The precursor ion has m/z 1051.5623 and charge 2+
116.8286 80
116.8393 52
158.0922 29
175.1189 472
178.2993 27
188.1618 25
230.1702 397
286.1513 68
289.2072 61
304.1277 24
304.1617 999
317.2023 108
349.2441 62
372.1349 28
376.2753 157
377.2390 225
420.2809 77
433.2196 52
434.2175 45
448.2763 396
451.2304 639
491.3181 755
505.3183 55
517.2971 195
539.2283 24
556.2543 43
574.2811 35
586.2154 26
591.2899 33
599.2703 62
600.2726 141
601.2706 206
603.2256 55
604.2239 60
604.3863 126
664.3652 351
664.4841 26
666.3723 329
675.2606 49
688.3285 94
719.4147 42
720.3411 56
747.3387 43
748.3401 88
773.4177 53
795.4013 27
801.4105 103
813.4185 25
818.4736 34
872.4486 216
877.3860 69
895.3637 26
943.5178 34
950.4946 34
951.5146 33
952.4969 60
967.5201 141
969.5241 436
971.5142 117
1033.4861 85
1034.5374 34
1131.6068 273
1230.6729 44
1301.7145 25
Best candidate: (tmt)-SPC(cam)NLAVPSEVDVEK(tmt) (confidence 0.99)
Calculated monoisotopic mass: 2101.1131 Da
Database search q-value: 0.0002
Order not shown by the fragments: P2-C3, P8-E10
Peaks accounted for:
mz,ion
376.2753,y1
505.3183,y2
604.3863,y3
719.4147,y4
818.4736,y5
1131.6068,y8
1230.6729,y9
1301.7145,y10
317.2023,b1
574.2811,b3
688.3285,b4
801.4105,b5
872.4486,b6
971.5142,b7
289.2072,a1
773.4177,a5
943.5178,a7
230.1702,tag ion

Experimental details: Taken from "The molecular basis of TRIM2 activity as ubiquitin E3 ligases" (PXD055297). Species listed for the study: Homo sapiens and Mus musculus. Sample conditions: method: TMT isobaric labelling, high pH reversed-phase fractionation, nanoLC-MS/MS DDA; fraction: fraction 10. The sample was digested using trypsin. Fragmentation was carried out by HCD.